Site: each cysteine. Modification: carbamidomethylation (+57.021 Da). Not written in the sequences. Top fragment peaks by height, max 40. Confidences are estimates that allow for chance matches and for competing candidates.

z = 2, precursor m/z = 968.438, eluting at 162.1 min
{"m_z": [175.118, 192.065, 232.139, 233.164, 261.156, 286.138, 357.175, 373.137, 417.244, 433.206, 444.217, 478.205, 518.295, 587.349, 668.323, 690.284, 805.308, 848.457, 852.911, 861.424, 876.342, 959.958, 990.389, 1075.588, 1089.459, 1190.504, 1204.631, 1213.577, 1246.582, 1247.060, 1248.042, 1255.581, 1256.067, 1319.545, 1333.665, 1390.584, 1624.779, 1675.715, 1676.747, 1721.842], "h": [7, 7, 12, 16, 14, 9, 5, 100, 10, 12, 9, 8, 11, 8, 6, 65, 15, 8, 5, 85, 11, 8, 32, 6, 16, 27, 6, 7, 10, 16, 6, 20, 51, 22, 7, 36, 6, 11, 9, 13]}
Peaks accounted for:
- 175.118: y1 +R
- 232.139: y2 +G
- 1319.545: y12
- 1390.584: y13 +A
- 1675.715: y16 +N(+0.98)GI
- 261.156: b2 +FI
- 433.206: b4 +N(+0.98)G
- 1213.577: b12-NH3
- 233.164: a2
Peptide call: FIN(+0.98)GIADVVNADPDM(+15.99)DGR (0.65); FIN(+0.98)GIADVVNADP(+15.99)DMDGR (0.20)
Precursor neutral mass: 1934.861 Da

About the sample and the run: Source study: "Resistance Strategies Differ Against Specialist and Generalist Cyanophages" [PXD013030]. The sample: organism: Synechococcus; treatment: cyanophage infection. The protease used was trypsin. Instrument: Q Exactive; fragmentation: HCD.